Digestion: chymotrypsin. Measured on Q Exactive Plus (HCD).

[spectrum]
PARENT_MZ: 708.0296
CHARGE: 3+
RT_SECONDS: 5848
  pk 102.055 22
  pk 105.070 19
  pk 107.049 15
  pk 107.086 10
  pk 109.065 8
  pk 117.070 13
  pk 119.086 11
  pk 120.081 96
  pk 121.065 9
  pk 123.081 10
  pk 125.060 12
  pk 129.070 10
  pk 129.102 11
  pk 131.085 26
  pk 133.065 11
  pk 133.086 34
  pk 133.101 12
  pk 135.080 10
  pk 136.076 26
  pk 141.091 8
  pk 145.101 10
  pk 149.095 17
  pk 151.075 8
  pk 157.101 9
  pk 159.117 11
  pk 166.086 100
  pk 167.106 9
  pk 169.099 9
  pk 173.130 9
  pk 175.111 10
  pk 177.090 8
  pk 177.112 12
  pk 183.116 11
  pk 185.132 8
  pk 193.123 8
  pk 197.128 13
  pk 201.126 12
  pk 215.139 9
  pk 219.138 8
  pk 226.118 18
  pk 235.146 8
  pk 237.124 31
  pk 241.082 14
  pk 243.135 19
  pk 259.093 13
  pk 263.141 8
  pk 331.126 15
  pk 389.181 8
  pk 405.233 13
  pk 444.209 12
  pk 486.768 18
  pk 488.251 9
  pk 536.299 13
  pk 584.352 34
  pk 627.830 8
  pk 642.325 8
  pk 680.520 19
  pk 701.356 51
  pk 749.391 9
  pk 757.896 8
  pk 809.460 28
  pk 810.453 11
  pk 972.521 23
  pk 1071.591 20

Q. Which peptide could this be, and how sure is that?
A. TVRNLPQYVSNELLEEAF 99%

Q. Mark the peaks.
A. 102.055 [Imm-E], 120.081 [Imm-F], 136.076 [Imm-Y], 166.086 [y1], 173.130 [a2], 201.126 [b2], 215.139 [int(EL-CO)], 226.118 [int(PQ)], 237.124 [y2], 241.082 [int(EE-H2O)], 243.135 [int(EL)], 259.093 [int(EE)], 263.141 [int(YV)], 331.126 [int(SNE)], 389.181 [int(PQY)], 405.233 [b7 2+], 444.209 [int(SNEL)], 486.768 [b8 2+], 488.251 [int(PQYV)], 536.299 [b9 2+], 584.352 [b5], 627.830 [b11-H2O 2+], 701.356 [b12 2+], 749.391 [b13-NH3 2+], 757.896 [b13 2+], 809.460 [b7], 972.521 [b8], 1071.591 [b9]

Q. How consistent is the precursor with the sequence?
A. -3.4 ppm, based on a calculated m/z of 708.0320.